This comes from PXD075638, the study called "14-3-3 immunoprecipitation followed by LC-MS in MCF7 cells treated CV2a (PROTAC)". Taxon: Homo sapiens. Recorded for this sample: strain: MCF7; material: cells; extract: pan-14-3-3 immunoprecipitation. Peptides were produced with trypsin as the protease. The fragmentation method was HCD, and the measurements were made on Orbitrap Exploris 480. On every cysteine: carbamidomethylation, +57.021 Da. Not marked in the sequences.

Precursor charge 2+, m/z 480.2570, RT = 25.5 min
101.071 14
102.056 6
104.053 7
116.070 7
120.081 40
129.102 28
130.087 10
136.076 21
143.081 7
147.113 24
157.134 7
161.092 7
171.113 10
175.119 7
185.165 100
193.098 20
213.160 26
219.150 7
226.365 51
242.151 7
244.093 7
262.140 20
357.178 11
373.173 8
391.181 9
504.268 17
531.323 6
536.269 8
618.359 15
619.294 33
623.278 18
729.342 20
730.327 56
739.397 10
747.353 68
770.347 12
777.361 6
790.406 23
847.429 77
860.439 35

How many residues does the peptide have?
Length: 8 residues.

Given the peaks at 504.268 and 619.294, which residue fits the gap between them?
Peak-to-peak difference 115.026; matches aspartate (D), residue mass 115.027.

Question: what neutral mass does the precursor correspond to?
958.499 Da; that is (m/z − 1.00728) times 2.

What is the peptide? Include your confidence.
VLQDLEDK [99%]

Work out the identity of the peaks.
[(101.071, "imm. Q"), (102.056, "imm. E"), (129.102, "y1-H2O"), (130.087, "y1-NH3"), (147.113, "y1"), (185.165, "a2"), (213.160, "b2"), (242.151, "int. LQ"), (244.093, "int. QD"), (262.140, "y2"), (357.178, "int. LQD"), (373.173, "y3-H2O"), (391.181, "y3"), (504.268, "y4"), (619.294, "y5"), (729.342, "y6-H2O"), (730.327, "y6-NH3"), (747.353, "y6"), (860.439, "y7")]